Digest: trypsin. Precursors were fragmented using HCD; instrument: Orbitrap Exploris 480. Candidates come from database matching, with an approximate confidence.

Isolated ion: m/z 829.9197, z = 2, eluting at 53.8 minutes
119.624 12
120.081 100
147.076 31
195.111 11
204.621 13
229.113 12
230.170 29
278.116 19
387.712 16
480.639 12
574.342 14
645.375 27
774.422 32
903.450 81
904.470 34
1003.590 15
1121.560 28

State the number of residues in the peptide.
It contains 13 residues.

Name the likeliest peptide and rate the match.
[TMT6plex]-TATAAEEFAFLMQ, high

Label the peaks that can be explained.
120.08: immonium F
903.45: b7
774.42: b6
147.08: y1
230.17: whole tag
1121.56: b9
645.38: b5
278.12: y2
574.34: b4

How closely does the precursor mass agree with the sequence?
The calculated value is m/z 829.9185, and the resulting error is +1.4 ppm.

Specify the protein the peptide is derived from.
Retinol-binding protein 3 (RBP3, P10745), residues 545 to 557.

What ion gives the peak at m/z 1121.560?
Peak m/z 1121.560 -> b9: the first 9 residues (TATAAEEFA), charge 1+.

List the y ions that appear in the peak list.
y1 and y2.